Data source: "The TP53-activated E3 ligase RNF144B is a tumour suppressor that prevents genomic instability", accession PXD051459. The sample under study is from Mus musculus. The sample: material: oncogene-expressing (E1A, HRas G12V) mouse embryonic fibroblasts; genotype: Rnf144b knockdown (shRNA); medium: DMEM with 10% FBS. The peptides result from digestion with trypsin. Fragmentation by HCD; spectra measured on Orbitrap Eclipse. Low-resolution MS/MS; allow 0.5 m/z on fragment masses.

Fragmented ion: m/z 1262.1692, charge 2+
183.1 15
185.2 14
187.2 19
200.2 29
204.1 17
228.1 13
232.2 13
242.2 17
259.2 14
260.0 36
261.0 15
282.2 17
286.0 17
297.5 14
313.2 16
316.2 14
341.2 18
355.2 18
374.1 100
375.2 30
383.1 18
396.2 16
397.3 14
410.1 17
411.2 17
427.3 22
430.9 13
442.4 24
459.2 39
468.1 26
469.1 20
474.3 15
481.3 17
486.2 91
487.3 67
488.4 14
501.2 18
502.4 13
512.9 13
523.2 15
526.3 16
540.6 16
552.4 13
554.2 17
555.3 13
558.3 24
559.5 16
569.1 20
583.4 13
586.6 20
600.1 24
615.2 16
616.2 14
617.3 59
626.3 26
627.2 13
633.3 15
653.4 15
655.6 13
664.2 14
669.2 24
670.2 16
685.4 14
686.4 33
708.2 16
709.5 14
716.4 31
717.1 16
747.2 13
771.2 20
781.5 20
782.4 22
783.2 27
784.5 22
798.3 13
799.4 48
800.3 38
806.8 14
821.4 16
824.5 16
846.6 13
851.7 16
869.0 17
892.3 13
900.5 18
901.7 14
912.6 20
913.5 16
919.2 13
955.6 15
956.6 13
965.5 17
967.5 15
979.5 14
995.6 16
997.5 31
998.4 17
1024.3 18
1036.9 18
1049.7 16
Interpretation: C[Carbamidomethyl]VNIAQLLPQEDLEALVMPTLR
Confidence: 0.99
Modified residues: carbamidomethylation on C1; Elemental formula: C110H187N29O34S2; Monoisotopic mass: 2522.3237 Da; Error: +0.1 ppm; Cleavages seen: 10 of 21; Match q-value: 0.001; Cleavage: one end was not made by the enzyme; Residues whose order the peaks leave open: C1-V2, I4-A5, P9-E14, A15-L16, P19-R22
Assignments: 260.0 [b2]; 374.1 [b3]; 375.2 [b3 isotope]; 459.2 [a4]; 486.2 [y4]; 558.3 [b5]; 617.3 [y5]; 686.4 [b6]; 716.4 [y6]; 782.4 [b7-NH3]; 799.4 [b7]; 900.5 [y8]; 912.6 [b8]